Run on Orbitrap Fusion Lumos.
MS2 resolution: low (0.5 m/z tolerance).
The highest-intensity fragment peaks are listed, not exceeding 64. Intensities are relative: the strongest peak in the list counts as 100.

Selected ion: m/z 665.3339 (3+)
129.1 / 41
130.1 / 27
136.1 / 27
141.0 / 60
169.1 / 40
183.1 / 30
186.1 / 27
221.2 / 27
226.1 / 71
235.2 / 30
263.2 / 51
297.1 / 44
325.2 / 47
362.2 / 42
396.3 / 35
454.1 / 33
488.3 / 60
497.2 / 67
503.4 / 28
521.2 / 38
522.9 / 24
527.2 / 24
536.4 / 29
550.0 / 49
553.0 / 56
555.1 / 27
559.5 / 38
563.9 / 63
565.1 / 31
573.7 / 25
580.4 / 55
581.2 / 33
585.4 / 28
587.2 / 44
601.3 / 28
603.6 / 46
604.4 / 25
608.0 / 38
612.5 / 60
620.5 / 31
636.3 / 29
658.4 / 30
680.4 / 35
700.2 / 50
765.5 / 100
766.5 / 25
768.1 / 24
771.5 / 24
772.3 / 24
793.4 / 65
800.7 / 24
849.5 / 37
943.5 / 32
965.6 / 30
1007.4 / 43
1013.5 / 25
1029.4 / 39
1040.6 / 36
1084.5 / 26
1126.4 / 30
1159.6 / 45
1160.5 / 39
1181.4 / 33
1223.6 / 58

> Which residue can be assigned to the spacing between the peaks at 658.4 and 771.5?
They sit 113.1 apart, and that matches leucine or isoleucine (L/I) (residue mass 113.1).

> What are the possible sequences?
  APQVYVLPPPAEEM(ox)T(ph)KK: 90%

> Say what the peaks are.
129.1 y1-H2O
136.1 immonium Y
141.0 a2
169.1 b2
297.1 b3
396.3 b4
522.9 b10-H2O++
563.9 y9++
612.5 y10++
658.4 b6
771.5 b7
800.7 y14-H3PO4++
849.5 y14++
965.6 b9
1029.4 y8
1126.4 y9
1223.6 y10

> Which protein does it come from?
Ig gamma-2A chain C region secreted form (P01864), residues 233 to 249.

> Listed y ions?
y8, y9, y10 and y14.

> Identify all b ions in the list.
b2, b3, b4, b6, b7 and b9.

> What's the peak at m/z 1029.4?
m/z 1029.4 represents y8, namely the last 8 residues (PAEEMTKK), charge 1+.